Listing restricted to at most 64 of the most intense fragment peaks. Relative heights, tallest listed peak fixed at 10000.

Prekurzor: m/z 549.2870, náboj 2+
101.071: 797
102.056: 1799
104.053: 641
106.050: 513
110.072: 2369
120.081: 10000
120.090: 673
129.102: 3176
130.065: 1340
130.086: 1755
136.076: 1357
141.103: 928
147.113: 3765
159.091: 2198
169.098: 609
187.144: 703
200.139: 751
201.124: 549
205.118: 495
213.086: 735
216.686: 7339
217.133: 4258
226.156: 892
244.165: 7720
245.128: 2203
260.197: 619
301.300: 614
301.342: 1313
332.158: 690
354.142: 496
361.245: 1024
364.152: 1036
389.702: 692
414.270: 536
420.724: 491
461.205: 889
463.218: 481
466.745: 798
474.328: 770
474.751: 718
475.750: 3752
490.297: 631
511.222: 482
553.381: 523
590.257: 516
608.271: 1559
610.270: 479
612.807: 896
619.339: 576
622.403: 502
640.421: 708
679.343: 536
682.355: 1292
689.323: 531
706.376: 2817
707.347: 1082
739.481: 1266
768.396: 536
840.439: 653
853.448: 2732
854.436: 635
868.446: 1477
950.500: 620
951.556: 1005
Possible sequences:
#1 FPFSEFVPK, 99%
PTMs: none
Chemical formula: C56H76N10O13
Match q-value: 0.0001
Source protein: Exocyst complex component 6B (Exoc6b, A6H5Z3)
Location: 487-495
Precursor neutral mass: 1096.559 Da
Order taken from the database: F6-V7
Ions assigned: 147.113 (y1), 244.165 (y2), 490.297 (y4), 619.339 (y5), 706.376 (y6), 853.448 (y7), 950.500 (y8), 475.750 (y8²⁺), 245.128 (b2), 608.271 (b5), 129.102 (y1-H2O), 130.086 (y1-NH3), 226.156 (y2-H2O), 466.745 (y8-H2O²⁺), 590.257 (b5-H2O), 217.133 (a2), 332.158 (PFS internal), 364.152 (FSE internal), 461.205 (PFSE internal), 463.218 (SEFV internal), 511.222 (FSEF internal), 102.056 (Imm-E), 120.081 (Imm-F)

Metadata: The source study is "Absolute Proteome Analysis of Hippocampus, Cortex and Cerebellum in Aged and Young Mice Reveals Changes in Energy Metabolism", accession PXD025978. The material is from Mus musculus. Recorded for this sample: strain: C57BL/10J; extract: SDS lysate, MED FASP LysC and trypsin digest. Proteolysis: trypsin. These are HCD spectra acquired on Q Exactive HF.